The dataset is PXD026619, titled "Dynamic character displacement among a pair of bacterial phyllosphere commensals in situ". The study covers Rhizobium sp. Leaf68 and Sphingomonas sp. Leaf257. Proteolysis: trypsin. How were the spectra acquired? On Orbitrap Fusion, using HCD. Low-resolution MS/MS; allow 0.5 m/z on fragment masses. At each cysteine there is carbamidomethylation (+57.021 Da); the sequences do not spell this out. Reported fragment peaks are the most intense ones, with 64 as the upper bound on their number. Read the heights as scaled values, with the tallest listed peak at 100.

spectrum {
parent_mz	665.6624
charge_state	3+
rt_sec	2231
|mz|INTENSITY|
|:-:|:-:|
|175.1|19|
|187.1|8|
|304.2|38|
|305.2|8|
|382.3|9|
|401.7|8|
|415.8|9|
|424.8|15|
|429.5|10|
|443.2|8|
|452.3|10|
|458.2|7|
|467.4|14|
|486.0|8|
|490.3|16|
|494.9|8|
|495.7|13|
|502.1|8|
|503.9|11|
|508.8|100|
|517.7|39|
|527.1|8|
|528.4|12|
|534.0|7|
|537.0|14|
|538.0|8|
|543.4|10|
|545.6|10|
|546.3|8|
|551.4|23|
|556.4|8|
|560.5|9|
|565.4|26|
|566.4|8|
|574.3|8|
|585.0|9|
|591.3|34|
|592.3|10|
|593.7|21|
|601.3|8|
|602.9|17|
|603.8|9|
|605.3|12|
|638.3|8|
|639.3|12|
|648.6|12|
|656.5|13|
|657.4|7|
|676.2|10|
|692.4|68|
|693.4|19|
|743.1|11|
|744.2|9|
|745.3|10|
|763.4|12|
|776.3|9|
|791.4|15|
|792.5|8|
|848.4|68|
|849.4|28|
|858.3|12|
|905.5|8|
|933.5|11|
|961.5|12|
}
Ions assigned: y2 at 304.2, y4 at 490.3, y5 at 591.3, y6 at 692.4, y7 at 791.4, y8 at 848.4, y8++ at 424.8, y9 at 961.5, y11++ at 560.5, b6 at 605.3, b7 at 676.2, b8 at 763.4, b8++ at 382.3, b10 at 933.5, b10++ at 467.4, b11++ at 517.7, b13++ at 602.9, b8-H2O at 745.3, b10-H2O++ at 458.2, b11-H2O++ at 508.8, y1 or a2 at 175.1, y5 13C at 592.3, y6 13C at 693.4, y7 13C at 792.5, y8 13C at 849.4
ID: MAGHHAASIGTLGVTTADER
Confidence: secure, 99%
Other possibilities: none in contention
Mods: none | Molecular formula: C82H135N27O29S | Monoisotopic mass: 1993.9640 Da | Precursor error: +0.7 ppm | Bond coverage: 12 of 19 | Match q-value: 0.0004 | From protein: UDP-N-acetylmuramoyl-L-alanyl-D-glutamate--2,6-diaminopimelate ligase (murE, A0A147IQA4) | Observed mass: 1993.965 Da | Residues whose order the peaks leave open: M1-A6, A17-D18, E19-R20